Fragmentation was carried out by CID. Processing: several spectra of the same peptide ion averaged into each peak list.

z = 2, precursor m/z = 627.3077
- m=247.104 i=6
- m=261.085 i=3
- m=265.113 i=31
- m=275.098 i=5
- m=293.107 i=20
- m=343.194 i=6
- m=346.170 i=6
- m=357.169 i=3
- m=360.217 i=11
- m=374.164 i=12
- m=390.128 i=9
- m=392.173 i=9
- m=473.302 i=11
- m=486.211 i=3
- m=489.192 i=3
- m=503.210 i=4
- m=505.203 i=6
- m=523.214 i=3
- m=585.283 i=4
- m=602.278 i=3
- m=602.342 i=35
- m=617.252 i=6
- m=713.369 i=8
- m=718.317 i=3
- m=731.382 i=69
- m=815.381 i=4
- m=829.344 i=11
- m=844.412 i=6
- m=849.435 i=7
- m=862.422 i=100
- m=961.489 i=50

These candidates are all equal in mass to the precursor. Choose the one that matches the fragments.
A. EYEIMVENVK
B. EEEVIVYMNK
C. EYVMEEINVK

(C)

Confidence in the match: very strong, 99%
Matched peaks: [(261.085, "internal ME"), (265.113, "a2"), (275.098, "b2-18"), (293.107, "b2"), (343.194, "y3-17"), (357.169, "internal EIN"), (360.217, "y3"), (374.164, "b3-18"), (390.128, "internal MEE"), (392.173, "b3"), (473.302, "y4"), (486.211, "internal EEIN"), (489.192, "internal VMEE"), (503.210, "internal MEEI"), (505.203, "b4-18"), (523.214, "b4"), (602.342, "y5"), (713.369, "y6-18"), (731.382, "y6"), (844.412, "y7-18"), (862.422, "y7"), (961.489, "y8")]